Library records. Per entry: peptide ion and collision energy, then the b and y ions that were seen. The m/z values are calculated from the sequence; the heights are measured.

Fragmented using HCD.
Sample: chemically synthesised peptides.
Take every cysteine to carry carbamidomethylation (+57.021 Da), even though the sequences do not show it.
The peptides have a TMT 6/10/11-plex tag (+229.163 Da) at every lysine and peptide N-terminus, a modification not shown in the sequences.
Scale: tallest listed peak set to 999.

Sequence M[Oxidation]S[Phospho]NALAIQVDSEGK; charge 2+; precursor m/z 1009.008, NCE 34
[376.2757, 460] y1,[377.2056, 160] b1,[433.2972, 769] y2,
[496.2665, 160] y7^2,[544.2040, 20] b2,[562.3398, 160] y3,
[649.3718, 999] y4,[658.2469, 20] b3,[680.3877, 180] y11^2,
[729.2840, 80] b4,[764.3987, 370] y5,[842.3681, 90] b5,
[863.4672, 320] y6,[913.4052, 60] b6,[991.5258, 509] y7,
[1026.4893, 30] b7,[1104.6099, 270] y8,[1175.6470, 370] y9,
[1288.7310, 180] y10,[1359.7681, 60] y11,[1473.8110, 110] y12

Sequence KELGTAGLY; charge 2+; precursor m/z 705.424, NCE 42
[182.0812, 220] y1,[295.1652, 70] y2,[443.7917, 390] b4^2,
[494.3156, 759] b5^2,[529.8342, 619] b6^2,[558.3448, 999] b7^2,
[587.4281, 140] b1,[614.8869, 50] b8^2,[716.4707, 150] b2,
[829.5547, 60] b3,[886.5762, 90] b4,[987.6239, 80] b5,
[1058.6610, 70] b6,[1115.6825, 130] b7

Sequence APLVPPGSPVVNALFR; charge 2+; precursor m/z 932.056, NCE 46
[175.1190, 210] y1,[301.2073, 999] b1,[322.1874, 40] y2,
[398.2601, 470] b2,[435.2714, 40] y3,[458.2742, 20] y8^2,
[506.3085, 80] y4,[511.3441, 609] b3,[610.4125, 240] b4,
[620.3515, 70] y5,[719.4199, 90] y6,[818.4883, 40] y7,
[915.5411, 140] y8,[948.5716, 10] b8,[1002.5731, 40] y9,
[1059.5946, 80] y10,[1156.6473, 110] y11,[1253.7001, 190] y12,
[1352.7686, 20] y13,[1562.9053, 20] y15

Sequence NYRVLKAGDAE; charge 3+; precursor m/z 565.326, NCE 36
[148.0604, 999] y1,[219.0975, 799] y2,[332.1924, 999] b3^2,
[344.2131, 799] b1,[507.2765, 599] b2,[675.8826, 200] y10^2,
[819.4410, 200] y6

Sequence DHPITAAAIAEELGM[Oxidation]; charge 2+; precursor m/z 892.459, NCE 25
[166.0532, 80] y1,[223.0747, 190] y2,[336.1588, 210] y3,
[345.1971, 30] b1,[465.2014, 60] y4,[468.2610, 110] b7^2,
[482.2561, 90] b2,[503.7796, 500] b8^2,[560.3217, 320] b9^2,
[594.2440, 50] y5,[595.8402, 290] b10^2,[660.3615, 380] b11^2,
[665.2811, 100] y6,[692.3929, 70] b4,[724.8828, 999] b12^2,
[778.3651, 30] y7,[781.4248, 230] b13^2,[793.4406, 30] b5,
[809.9355, 170] b14^2,[849.4022, 20] y8,[864.4777, 50] b6,
[935.5148, 70] b7,[1006.5519, 100] b8,[1119.6360, 140] b9,
[1190.6731, 60] b10,[1319.7157, 50] b11,[1448.7583, 40] b12,
[1561.8423, 10] b13